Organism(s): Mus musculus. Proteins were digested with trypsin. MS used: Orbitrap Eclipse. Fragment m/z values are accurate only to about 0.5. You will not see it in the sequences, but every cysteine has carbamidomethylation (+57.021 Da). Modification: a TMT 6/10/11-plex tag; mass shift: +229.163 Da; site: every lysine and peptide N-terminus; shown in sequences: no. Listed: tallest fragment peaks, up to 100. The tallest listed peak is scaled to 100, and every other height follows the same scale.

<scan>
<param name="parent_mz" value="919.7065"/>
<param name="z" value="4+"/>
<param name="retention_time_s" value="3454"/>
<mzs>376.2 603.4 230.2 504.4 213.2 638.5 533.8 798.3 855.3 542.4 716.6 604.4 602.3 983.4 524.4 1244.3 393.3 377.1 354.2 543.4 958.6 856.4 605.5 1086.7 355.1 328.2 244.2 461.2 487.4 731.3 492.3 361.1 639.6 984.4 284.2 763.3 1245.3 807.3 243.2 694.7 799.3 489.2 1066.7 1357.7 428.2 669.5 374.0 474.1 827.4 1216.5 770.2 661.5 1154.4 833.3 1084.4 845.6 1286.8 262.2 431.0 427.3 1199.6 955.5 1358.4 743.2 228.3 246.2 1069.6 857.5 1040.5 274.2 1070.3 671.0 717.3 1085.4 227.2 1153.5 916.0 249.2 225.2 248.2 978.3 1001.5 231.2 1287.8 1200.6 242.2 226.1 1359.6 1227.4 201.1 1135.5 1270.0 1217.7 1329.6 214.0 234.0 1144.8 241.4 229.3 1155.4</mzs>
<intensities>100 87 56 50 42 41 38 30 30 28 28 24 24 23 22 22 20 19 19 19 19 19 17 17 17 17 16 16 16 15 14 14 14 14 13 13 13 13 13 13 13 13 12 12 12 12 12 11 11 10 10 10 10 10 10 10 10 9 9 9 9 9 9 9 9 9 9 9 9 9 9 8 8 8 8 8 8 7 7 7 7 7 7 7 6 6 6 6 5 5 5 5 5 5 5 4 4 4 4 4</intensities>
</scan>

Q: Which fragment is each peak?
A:
y1	376.2
y1 iso1	377.1
b1	393.3
y2-NH3	487.4
y2	504.4
b2	524.4
y3	603.4
y3 iso1	604.4
b3	638.5
b3 iso1	639.6
y4	716.6
b4	798.3
b4 iso1	799.3
b5	855.3
b5 iso1	856.4
y6	958.6
b6	983.4
b6 iso1	984.4
b7	1084.4
b7 iso1	1085.4
y7	1086.7
y8	1199.6
y8 iso1	1200.6
a8 or y19^2	1216.5
b8-NH3	1227.4
b8	1244.3
b8 iso1	1245.3
y9	1286.8
y9 iso1	1287.8
a9	1329.6
b9 or y10	1357.7

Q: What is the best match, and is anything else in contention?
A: YMNCGQTCIAPDYILCEASLQNQIVQK
Match confidence: 0.99

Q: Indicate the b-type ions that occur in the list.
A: b1, b2, b3, b4, b5, b6, b7 and b8.